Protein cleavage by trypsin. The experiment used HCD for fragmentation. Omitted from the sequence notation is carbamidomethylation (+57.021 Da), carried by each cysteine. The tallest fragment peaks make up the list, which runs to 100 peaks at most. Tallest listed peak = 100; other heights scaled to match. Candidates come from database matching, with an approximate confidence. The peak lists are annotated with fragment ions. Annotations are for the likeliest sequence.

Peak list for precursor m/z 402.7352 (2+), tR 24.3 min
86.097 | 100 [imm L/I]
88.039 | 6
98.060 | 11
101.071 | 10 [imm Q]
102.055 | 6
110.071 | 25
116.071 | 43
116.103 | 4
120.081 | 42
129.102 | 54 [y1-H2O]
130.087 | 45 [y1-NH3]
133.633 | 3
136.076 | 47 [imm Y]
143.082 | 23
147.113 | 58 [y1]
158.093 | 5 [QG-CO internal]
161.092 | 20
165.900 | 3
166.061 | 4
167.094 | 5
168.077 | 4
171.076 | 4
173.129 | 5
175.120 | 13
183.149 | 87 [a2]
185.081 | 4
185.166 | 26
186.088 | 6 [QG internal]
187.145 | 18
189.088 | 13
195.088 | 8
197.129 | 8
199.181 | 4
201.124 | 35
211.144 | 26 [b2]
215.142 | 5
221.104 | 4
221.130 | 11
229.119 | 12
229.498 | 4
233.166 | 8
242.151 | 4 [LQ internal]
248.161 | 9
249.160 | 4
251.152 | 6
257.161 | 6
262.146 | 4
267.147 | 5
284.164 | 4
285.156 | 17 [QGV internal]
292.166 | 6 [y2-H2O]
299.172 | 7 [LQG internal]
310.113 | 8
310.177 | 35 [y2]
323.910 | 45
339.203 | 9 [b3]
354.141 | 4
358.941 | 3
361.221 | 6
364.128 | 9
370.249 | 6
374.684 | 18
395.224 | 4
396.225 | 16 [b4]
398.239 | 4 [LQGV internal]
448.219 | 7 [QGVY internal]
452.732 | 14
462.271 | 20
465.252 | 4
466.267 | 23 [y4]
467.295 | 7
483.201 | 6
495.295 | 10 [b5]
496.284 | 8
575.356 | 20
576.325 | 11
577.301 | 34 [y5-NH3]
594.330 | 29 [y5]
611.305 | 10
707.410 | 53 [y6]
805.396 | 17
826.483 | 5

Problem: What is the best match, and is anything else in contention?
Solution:
  PLQGVYK [99%]